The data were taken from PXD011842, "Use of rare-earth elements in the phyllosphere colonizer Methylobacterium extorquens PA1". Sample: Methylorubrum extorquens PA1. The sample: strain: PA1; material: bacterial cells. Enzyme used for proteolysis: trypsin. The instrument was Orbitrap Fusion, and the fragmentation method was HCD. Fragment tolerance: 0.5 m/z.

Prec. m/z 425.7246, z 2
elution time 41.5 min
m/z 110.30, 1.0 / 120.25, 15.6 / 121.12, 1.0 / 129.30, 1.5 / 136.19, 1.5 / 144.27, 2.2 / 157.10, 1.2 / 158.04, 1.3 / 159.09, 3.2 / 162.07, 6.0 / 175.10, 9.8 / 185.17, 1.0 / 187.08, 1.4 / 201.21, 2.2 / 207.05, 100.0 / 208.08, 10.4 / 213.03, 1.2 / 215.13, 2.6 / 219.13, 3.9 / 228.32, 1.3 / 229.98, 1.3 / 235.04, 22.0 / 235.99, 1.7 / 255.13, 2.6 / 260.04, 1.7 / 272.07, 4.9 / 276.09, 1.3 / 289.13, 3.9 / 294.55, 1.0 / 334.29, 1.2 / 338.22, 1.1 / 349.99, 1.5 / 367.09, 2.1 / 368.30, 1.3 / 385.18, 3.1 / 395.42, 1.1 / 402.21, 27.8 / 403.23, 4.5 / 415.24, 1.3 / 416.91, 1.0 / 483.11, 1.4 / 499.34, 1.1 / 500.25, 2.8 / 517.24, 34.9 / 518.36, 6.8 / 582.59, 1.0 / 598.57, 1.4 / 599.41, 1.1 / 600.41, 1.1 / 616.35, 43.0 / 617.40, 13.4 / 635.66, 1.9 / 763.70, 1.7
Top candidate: SFVDLNR
Est. probability: 99%
Modifications: none
Chemical formula: C37H59N11O12
Theoretical neutral mass: 849.4345 Da
Share of listed intensity explained: 80%
Taxon: Methylorubrum extorquens
Measured neutral mass: 849.435 Da
Residues the ladder does not order: S1-F2
Peak labels: a2 = 207.05, y5 = 616.35, y4 = 517.24, y3 = 402.21, b2 = 235.04, imm. F = 120.25, y5 iso1 = 617.40, y1 = 175.10, y4 iso1 = 518.36, y2-NH3 = 272.07, y3 iso1 = 403.23, y2 = 289.13, y3-NH3 = 385.18, y4-NH3 = 500.25